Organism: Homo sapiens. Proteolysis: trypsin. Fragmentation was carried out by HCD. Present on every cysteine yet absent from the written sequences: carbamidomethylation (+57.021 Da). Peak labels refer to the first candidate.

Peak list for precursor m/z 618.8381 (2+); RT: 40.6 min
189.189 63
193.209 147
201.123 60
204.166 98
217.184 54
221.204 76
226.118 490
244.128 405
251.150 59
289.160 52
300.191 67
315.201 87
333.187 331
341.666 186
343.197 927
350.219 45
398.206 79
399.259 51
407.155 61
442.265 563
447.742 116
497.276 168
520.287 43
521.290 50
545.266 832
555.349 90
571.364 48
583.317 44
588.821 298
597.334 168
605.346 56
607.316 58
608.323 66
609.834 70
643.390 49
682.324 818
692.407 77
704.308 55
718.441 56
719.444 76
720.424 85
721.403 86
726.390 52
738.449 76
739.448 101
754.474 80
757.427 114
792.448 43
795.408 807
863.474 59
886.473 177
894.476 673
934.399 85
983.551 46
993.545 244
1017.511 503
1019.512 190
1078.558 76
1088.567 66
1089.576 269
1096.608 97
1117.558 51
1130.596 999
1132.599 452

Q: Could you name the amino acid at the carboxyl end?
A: R = arginine.

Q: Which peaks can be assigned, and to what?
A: 226.12 b2-18 | 244.13 b2 | 251.15 IH internal | 315.20 a3 | 333.19 y3 | 341.67 y6(2+) | 343.20 b3 | 350.22 VIH internal | 398.21 y7(2+) | 442.27 b4 | 447.74 y8(2+) | 497.28 y9(2+) | 545.27 y5 | 555.35 b5 | 609.83 precursor-18(2+) | 682.32 y6 | 692.41 b6 | 795.41 y7 | 886.47 b8-18 | 894.48 y8 | 993.55 y9

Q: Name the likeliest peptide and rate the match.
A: (carb)-SIVVIHPDTGR [99%]

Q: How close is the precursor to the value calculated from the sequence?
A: The calculated m/z equals 618.8384; accordingly, the error equals -0.5 ppm.